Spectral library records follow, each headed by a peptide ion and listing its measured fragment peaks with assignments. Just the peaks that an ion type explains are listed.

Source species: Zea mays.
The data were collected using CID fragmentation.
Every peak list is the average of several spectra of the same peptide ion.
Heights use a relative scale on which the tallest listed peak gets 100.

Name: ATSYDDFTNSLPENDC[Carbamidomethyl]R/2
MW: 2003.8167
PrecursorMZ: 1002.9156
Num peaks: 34
335.143 4 y2
405.170 2 b4-H2O
450.169 3 y3
481.148 2 internal SYDD
538.206 5 b5
564.210 6 y4
635.221 3 b6-H2O
653.232 6 b6
693.251 4 y5
772.300 3 y6-H2O
773.284 4 y6-NH3
782.287 5 b7-H2O
790.303 100 y6
800.297 7 b7
873.346 3 y14²⁺
883.334 4 b8-H2O
901.344 5 b8
903.385 12 y7
916.861 3 y15²⁺
990.417 9 y8
993.896 6 prec-H2O²⁺
994.394 13 prec-NH3²⁺
997.376 2 b9-H2O
998.374 2 b9-H2O isotope
1015.387 4 b9
1084.406 3 b10-H2O
1102.417 6 b10
1104.456 9 y9
1187.503 2 y10-H2O
1188.500 2 y10-H2O isotope
1197.490 9 b11-H2O
1205.505 7 y10
1215.500 11 b11
1352.570 2 y11
Confidence: 0.99

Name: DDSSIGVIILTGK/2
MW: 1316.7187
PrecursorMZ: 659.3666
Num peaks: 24
300.076 12 b3-H2O
305.175 13 y3
318.085 6 b3
340.254 3 internal IIL
387.108 28 b4-H2O
400.249 4 y4-H2O
405.117 6 b4
418.260 16 y4
490.207 2 a5
500.190 9 b5-H2O
518.194 3 b5
531.342 12 y5
557.214 3 b6-H2O
575.222 5 b6
644.425 32 y6
656.276 10 b7-H2O
674.286 5 b7
743.491 20 y7
787.373 4 b8
800.512 100 y8
913.592 21 y9
1000.627 16 y10
1087.659 5 y11
1088.673 6 y11 isotope
Confidence: 0.99

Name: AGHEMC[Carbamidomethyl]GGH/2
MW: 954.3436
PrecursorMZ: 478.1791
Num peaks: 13
266.117 63 b3
324.127 19 internal GHE
414.138 25 y7²⁺
430.146 56 y4
442.654 27 y8²⁺
526.198 29 b5
527.194 21 b5 isotope
561.183 100 y5
686.227 19 b6
690.228 46 y6
800.276 68 b8
809.251 15 y7-H2O
827.278 36 y7
Confidence: 0.99

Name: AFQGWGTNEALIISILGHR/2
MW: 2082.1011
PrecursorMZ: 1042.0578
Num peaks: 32
347.167 14 b3
369.192 27 y3
404.187 29 b4
482.275 43 y4
562.269 53 a5
590.263 33 b5
595.359 22 y5
647.284 21 b6
682.390 100 y6
730.322 10 b7-H2O
748.331 18 b7
795.472 87 y7
840.456 17 y15²⁺
862.374 11 b8
868.962 32 y16²⁺
908.556 62 y8
924.481 18 y17-NH3²⁺
932.992 33 y17²⁺
974.394 9 b9-NH3
991.413 21 b9
1006.525 9 y18²⁺
1021.639 33 y9
1033.037 29 prec-H2O²⁺
1033.535 58 prec-NH3²⁺
1062.449 15 b10
1092.674 33 y10
1175.533 15 b11
1221.714 13 y11
1288.614 9 b12
1335.759 14 y12
1493.820 14 y14
1494.833 14 y14 isotope
Confidence: 0.99

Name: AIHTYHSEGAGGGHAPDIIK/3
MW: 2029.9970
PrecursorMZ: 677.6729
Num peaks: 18
322.179 34 b3
423.229 31 b4
568.276 20 b5-H2O
585.350 49 y5
616.289 100 y18³⁺
671.663 59 prec-H2O³⁺
688.296 31 b14²⁺
688.802 34 b14²⁺ isotope
723.349 53 b6
793.443 31 y7
804.879 49 y16²⁺
829.856 47 b17²⁺
855.404 61 y17²⁺
886.395 47 b18²⁺
923.932 39 y18²⁺
942.940 20 b19²⁺
943.440 30 b19²⁺ isotope
1092.571 24 y12
Confidence: 0.99

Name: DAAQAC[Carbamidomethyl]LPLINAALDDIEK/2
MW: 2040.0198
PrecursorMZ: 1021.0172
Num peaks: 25
386.160 22 b4
440.169 7 b5-NH3
457.196 36 b5
504.260 8 y4
600.200 10 b6-NH3
617.225 48 b6
619.281 21 y5
702.312 16 a7
712.297 12 b7-H2O
713.284 17 b7-NH3
730.308 100 b7
732.366 13 y6
803.402 16 y7
874.439 14 y8
892.453 13 y16²⁺
927.973 9 y17²⁺
940.443 13 b9
988.480 38 y9
1011.996 5 prec-H2O²⁺
1012.492 9 prec-NH3²⁺
1053.526 16 b10
1101.561 12 y10
1311.699 55 y12
1424.786 8 y13
1425.785 8 y13 isotope
Confidence: 0.99